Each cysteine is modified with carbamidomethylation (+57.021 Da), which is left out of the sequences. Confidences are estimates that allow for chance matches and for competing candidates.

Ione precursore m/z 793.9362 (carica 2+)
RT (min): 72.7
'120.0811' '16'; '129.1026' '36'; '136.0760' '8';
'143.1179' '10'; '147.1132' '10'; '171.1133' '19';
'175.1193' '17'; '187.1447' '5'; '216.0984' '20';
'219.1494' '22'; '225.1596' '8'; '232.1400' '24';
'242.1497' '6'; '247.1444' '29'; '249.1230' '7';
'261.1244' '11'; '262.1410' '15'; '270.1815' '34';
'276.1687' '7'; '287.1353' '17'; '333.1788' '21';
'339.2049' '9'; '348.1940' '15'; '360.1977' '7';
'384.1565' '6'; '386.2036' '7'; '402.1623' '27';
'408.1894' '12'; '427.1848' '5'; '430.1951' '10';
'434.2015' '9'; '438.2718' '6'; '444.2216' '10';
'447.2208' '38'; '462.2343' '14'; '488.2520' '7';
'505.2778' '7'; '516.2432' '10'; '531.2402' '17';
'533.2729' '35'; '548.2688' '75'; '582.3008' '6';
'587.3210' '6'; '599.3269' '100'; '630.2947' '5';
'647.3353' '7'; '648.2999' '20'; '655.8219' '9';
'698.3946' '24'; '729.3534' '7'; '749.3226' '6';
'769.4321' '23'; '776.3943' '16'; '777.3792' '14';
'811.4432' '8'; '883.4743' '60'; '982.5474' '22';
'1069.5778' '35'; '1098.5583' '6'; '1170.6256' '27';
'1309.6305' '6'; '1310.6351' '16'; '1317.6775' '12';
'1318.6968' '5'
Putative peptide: GLVFTSVNAVPAAGAGR - 99%
PTMs: none
Chemical formula: C70H115N21O21
Theoretical neutral mass: 1585.8576 Da
Precursor error: +0.1 ppm
Bond coverage: 12 of 16
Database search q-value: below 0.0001
From protein: Putative uroporphyrinogen-III synthase (Pden_1997, A1B3J5)
Location: 55-71
Species: Paracoccus denitrificans
Neutral mass: 1585.858 Da
Peaks accounted for: y1 = 175.1193, y2 = 232.1400, y4 = 360.1977, y7 = 599.3269, y8 = 698.3946, y9 = 769.4321, y10 = 883.4743, y11 = 982.5474, y12 = 1069.5778, y13 = 1170.6256, b2 = 171.1133, b3 = 270.1815, y7-NH3 = 582.3008, b6-H2O = 587.3210, a2 = 143.1179, AVPA internal = 339.2049, VFT internal = 348.1940, Imm-F = 120.0811

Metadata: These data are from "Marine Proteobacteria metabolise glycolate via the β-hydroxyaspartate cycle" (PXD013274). Sample source (organism): Paracoccus denitrificans PD1222. Experimental condition: strain: PD1222; material: cells; time: mid-exponential phase; extract: SDS lysate, tryptic peptides (SP3). Digestion enzyme: trypsin. Instrument for these spectra: Q Exactive.